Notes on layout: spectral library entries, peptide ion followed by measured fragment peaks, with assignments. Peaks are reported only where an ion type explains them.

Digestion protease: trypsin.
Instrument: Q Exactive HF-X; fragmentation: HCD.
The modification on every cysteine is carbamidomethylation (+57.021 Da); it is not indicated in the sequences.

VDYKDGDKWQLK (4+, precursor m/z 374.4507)
1) {129.104, 1000} <y1-18>
2) {130.088, 258} <y1-17>
3) {136.078, 398} <Y immonium>
4) {147.115, 432} <y1>
5) {159.094, 148} <W immonium>
6) {187.110, 153} <a2>
7) {215.105, 64} <b2>
8) {260.200, 123} <y2>
9) {351.726, 57} <y5(2+)>
10) {371.234, 65} <y3-17>
11) {388.261, 50} <y3>
12) {407.200, 43} <int. DYK>
13) {427.566, 255} <y10(3+)>
14) {437.749, 142} <y7(2+)>
15) {465.909, 140} <y11(3+)>
16) {495.263, 160} <y8(2+)>
17) {522.229, 48} <int. DYKD>
18) {559.312, 235} <y9(2+)>
19) {574.344, 186} <y4>
Assignment confidence: 99%

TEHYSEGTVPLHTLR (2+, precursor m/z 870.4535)
1) {110.073, 408} <H immonium>
2) {175.121, 188} <y1>
3) {203.106, 30} <a2>
4) {267.113, 38} <int. EH>
5) {273.138, 122} <int. HY-28>
6) {288.207, 63} <y2>
7) {301.134, 268} <int. HY>
8) {350.150, 126} <b3-18>
9) {368.161, 1000} <b3>
10) {388.165, 38} <int. HYS>
11) {389.255, 141} <y3>
12) {503.232, 163} <a4>
13) {517.210, 48} <int. EHYS>
14) {526.321, 125} <y4>
15) {531.227, 398} <b4>
16) {600.250, 56} <b5-18>
17) {618.262, 149} <b5>
18) {639.403, 31} <y5>
19) {686.870, 52} <y12(2+)>
20) {719.435, 28} <y6-17>
21) {729.292, 103} <b6-18>
22) {736.457, 868} <y6>
23) {746.399, 112} <y13-18(2+)>
24) {746.900, 114} <y13-18(2+) M+1>
25) {755.404, 669} <y13(2+)>
26) {804.326, 57} <b7>
27) {835.532, 158} <y7>
28) {861.449, 198} <prec-18(2+)>
29) {861.948, 251} <prec-18(2+) M+1>
30) {887.369, 97} <b8-18>
31) {905.379, 81} <b8>
32) {936.578, 95} <y8>
33) {986.434, 175} <b9-18>
34) {993.598, 433} <y9>
35) {1004.447, 133} <b9>
36) {1122.641, 231} <y10>
37) {1191.664, 42} <y11-18>
38) {1209.675, 722} <y11>
39) {1355.723, 27} <y12-17>
40) {1372.741, 412} <y12>
Assignment confidence: 99%

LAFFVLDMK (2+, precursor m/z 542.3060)
1) {104.055, 36} <M immonium>
2) {120.083, 1000} <F immonium>
3) {129.104, 111} <y1-18>
4) {130.088, 42} <y1-17>
5) {147.115, 127} <y1>
6) {157.136, 766} <a2>
7) {185.131, 582} <b2>
8) {185.168, 21} <int. VL-28>
9) {191.121, 61} <int. AF-28>
10) {213.163, 23} <int. VL>
11) {219.117, 44} <int. AF>
12) {219.152, 53} <int. FV-28>
13) {229.121, 21} <int. LD>
14) {247.147, 69} <int. FV>
15) {260.146, 29} <y2-18>
16) {267.153, 304} <int. FF-28>
17) {278.157, 420} <y2>
18) {295.149, 271} <int. FF>
19) {328.192, 101} <int. VLD>
20) {332.201, 112} <b3>
21) {366.186, 60} <int. AFF>
22) {375.175, 19} <y3-18>
23) {376.712, 18} <y6(2+)>
24) {393.186, 247} <y3>
25) {450.246, 39} <y7(2+)>
26) {451.276, 30} <a4>
27) {459.235, 17} <int. VLDM>
28) {465.255, 50} <int. AFFV>
29) {475.262, 85} <int. FVLD>
30) {479.269, 20} <b4>
31) {488.264, 19} <y4-18>
32) {506.272, 327} <y4>
33) {605.342, 494} <y5>
34) {752.412, 496} <y6>
35) {899.481, 612} <y7>
36) {970.522, 238} <y8>
Assignment confidence: 99%